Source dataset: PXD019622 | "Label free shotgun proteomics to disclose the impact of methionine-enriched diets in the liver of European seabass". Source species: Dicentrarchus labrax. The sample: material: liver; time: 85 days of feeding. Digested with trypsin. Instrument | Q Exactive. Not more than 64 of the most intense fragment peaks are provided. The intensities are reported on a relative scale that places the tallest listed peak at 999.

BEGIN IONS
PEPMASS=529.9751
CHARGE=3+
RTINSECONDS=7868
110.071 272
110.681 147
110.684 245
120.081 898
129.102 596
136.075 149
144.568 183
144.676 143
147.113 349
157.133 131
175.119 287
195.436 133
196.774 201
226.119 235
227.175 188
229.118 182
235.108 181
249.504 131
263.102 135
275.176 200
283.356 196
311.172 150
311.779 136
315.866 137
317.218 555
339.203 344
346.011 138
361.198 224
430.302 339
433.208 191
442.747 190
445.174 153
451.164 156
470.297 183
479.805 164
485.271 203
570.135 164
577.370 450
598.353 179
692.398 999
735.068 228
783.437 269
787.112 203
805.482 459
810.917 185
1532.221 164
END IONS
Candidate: DKLLAGNALDFLGLK
Certainty: confident
Molecular formula: C73H122N18O21; Error: +0.2 ppm; Matched intensity: 57%; Cleavages seen: 8 of 14; Protein match: 2-amino-3-carboxymuconate-6-semialdehyde decarboxylase (acmsd, A0A8C4F9M6); Location: 317-331; Organism: Dicentrarchus labrax; Neutral mass: 1586.903 Da
Fragment matches: F immonium = 120.08 | y1-H2O = 129.10 | y1 = 147.11 | b2-H2O = 226.12 | int(LL) = 227.18 | int(LD) = 229.12 | int(DF-CO) = 235.11 | int(DF) = 263.10 | y3 = 317.22 | b3-H2O = 339.20 | y4 = 430.30 | int(DFLG) = 433.21 | b4 = 470.30 | y5 = 577.37 | b6 = 598.35 | y6 = 692.40 | b8 = 783.44 | y7 = 805.48